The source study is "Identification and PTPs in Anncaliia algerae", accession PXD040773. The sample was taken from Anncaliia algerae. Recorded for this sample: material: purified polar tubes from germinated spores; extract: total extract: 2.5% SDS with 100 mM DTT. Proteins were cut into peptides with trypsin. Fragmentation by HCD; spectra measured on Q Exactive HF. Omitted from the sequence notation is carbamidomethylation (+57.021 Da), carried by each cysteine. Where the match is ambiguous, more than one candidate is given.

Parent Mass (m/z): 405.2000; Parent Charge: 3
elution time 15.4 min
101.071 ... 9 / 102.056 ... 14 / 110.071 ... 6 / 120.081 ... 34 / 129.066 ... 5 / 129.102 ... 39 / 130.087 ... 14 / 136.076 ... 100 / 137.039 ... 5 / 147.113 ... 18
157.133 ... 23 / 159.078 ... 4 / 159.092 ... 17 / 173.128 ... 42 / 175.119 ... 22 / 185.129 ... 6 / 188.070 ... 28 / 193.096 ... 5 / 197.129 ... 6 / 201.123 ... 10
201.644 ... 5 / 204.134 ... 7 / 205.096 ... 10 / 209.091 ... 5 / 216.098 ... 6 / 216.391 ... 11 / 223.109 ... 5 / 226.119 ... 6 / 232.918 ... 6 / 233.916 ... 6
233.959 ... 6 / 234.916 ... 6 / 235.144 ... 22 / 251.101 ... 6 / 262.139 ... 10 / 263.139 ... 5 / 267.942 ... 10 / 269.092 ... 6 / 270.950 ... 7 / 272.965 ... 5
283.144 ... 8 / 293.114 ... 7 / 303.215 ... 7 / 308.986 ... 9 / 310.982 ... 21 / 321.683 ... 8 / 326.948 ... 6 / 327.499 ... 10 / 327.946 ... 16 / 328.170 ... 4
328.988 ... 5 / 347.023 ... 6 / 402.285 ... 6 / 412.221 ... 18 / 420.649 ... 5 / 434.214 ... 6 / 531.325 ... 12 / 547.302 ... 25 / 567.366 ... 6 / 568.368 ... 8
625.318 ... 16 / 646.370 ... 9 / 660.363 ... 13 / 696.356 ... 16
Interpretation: NEFYEEVKR (prob. 99%)
PTMs: none
Molecular formula: C54H80N14O18
Precursor mass error: +0.6 ppm
Bond coverage: 6 of 8
Explained peaks:
m/z 102.056: imm. E
m/z 120.081: imm. F
m/z 136.076: imm. Y
m/z 175.119: y1
m/z 201.644: y3²⁺
m/z 216.098: a2
m/z 303.215: y2
m/z 321.683: y5-H2O²⁺
m/z 402.285: y3
m/z 412.221: y6²⁺
m/z 531.325: y4
m/z 660.363: y5